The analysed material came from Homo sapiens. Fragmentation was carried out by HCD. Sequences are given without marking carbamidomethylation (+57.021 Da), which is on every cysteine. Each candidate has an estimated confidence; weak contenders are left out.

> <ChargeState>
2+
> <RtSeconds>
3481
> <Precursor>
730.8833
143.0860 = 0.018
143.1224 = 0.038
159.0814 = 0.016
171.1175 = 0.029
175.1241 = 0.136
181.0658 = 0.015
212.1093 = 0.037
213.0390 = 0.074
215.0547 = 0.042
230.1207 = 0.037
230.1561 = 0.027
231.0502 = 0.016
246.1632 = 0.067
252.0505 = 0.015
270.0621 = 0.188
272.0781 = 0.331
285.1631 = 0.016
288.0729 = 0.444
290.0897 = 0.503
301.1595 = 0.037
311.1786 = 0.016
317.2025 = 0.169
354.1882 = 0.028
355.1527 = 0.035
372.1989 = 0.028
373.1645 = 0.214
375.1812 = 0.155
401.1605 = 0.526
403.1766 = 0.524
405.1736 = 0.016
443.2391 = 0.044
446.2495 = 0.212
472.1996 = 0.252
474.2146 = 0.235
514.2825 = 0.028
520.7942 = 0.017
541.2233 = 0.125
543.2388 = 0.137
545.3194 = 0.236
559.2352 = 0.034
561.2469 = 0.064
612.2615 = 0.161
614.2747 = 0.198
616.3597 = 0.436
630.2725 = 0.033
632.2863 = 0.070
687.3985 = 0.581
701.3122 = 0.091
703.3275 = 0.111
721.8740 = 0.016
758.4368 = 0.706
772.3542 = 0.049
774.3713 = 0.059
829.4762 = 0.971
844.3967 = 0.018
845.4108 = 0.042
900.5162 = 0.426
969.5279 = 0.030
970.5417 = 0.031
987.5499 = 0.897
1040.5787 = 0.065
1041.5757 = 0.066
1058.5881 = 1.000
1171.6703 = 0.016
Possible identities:
  (ac)-SSVSSAAAAAAAVLSR 0.75
  (ac)-SSVSASAAAAAAVLSR 0.15
The peaks leave doubt about the order of one residue pair.
Observed mass: 1459.752 Da
Annotated peaks (top candidate): b4 (403.1766) | b5-H2O (472.1996) | y12-H2O++ (520.7942) | b6-H2O (543.2388) | b6 (561.2469) | b7-H2O (614.2747) | b7 (632.2863) | y7 (687.3985) | b8 (703.3275) | p-H2O++ (721.8740) | y8 (758.4368) | b9 (774.3713) | y9 (829.4762) | b10 (845.4108) | y10 (900.5162) | y12-H2O (1040.5787) | y12-NH3 (1041.5757) | y12 (1058.5881)